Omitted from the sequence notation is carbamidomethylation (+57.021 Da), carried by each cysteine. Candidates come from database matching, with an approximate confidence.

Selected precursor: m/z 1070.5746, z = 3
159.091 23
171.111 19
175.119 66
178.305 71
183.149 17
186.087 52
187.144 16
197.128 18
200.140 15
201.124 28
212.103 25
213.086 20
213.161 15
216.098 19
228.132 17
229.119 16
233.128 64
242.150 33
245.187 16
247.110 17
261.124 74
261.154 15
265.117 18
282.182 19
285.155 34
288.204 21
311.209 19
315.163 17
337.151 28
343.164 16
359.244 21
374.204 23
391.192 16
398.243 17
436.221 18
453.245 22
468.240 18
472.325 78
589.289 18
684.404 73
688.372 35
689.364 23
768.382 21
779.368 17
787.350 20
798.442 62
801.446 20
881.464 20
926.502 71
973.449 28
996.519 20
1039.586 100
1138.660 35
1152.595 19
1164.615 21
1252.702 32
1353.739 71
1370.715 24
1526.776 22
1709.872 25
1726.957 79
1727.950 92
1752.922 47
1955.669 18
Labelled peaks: 175.12 = y1, 288.20 = y2, 359.24 = y3, 472.33 = y4, 684.40 = y6, 798.44 = y7, 926.50 = y8, 1039.59 = y9, 1138.66 = y10, 1252.70 = y11, 1353.74 = y12, 1726.96 = y15, 186.09 = b2, 285.16 = b3, 398.24 = b4, 468.24 = b5-NH3, 881.46 = b9-H2O, 201.12 = internal LS, 212.10 = internal NP, 213.09 = internal PD, 213.16 = internal VL, 216.10 = internal TN, 229.12 = internal VE, 233.13 = internal PY-CO, 242.15 = internal LQ, 261.12 = internal PY, 343.16 = internal DNI, 453.25 = internal LQNP, 688.37 = internal PYITNV, 1727.95 = y15 13C
Candidate: GQVLSVSVEEDNIIPYITNVLQNPDLALR
Confidence: secure
Runners-up: -
Modifications: none | Precursor error: +1.2 ppm | Explained intensity: 64% | Backbone bonds with an ion: 15 of 28 | Observed mass: 3208.702 Da | Stretches of unproven order: G1-Q2, S5-I14, P15-I17, P24-D25

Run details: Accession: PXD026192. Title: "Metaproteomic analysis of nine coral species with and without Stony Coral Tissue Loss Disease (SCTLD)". Conditions of this sample: organism: Meandrina meandrites; material: coral nubbin (tissue with skeleton). Protein cleavage by trypsin. The data come from Orbitrap Fusion Lumos.